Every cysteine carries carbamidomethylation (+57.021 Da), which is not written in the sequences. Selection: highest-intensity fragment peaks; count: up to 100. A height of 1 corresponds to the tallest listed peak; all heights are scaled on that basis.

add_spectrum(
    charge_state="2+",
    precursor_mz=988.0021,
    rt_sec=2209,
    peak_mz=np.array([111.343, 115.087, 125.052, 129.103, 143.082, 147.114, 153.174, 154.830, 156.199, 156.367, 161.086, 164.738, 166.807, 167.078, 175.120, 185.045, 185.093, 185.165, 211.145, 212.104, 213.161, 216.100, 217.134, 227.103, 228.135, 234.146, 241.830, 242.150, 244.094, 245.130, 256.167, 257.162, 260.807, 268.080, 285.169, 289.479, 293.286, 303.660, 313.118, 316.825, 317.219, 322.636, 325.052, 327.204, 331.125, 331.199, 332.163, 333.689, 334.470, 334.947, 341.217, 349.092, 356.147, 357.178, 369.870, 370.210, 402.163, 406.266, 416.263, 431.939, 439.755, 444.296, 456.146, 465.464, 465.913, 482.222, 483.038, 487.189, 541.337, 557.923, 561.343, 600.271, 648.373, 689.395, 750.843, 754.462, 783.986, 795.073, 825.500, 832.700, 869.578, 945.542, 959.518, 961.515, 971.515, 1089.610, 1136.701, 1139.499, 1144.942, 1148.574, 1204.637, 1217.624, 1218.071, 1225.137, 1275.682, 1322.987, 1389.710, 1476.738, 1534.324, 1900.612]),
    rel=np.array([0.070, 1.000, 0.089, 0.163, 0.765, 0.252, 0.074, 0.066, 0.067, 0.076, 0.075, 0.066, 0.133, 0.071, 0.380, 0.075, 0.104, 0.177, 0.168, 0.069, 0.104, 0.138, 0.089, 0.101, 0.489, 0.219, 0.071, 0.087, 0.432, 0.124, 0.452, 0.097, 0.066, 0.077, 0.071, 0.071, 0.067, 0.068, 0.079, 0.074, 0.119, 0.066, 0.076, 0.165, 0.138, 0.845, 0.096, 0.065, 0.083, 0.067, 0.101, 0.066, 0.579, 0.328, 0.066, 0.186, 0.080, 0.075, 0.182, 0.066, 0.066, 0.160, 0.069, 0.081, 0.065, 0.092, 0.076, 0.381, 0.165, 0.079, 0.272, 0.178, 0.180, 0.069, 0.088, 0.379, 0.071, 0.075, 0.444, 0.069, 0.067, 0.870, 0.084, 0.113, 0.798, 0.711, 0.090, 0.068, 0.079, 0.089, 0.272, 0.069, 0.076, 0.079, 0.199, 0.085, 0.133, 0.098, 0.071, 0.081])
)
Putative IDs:
1) (+43.01)-VLNESNADTYAGRPLPSK [99%]
PTMs: carbamylation on the N-terminus | Chemical formula: C84H135N25O30 | Explained intensity: 40% | Backbone bonds with an ion: 13 of 17 | Precursor neutral mass: 1973.990 Da | Residues whose order the peaks leave open: E4-S5, T9-Y10, G12-R13, P14-L15
Fragment assignments: 115.087: a1, 129.103: y1-H2O, 143.082: b1, 147.114: y1, 234.146: y2, 256.167: b2, 285.169: internal-AGR, 313.118: internal-NES-H2O, 331.125: internal-NES, 331.199: y3, 357.178: internal-LNE, 370.210: b3, 402.163: internal-ESNA, 482.222: b4-NH3, 541.337: y5, 754.462: y7, 825.500: y8, 1089.610: y10, 1204.637: y11, 1275.682: y12, 1389.710: y13

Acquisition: This sample is of Homo sapiens origin. Recorded for this sample: clinical group: histologically normal; time: adult; material: monocytes; extract: basic reversed-phase peptide fractionation; method: basic reversed-phase fractionation, LTQ Orbitrap Velos; fraction: 15. These are HCD spectra.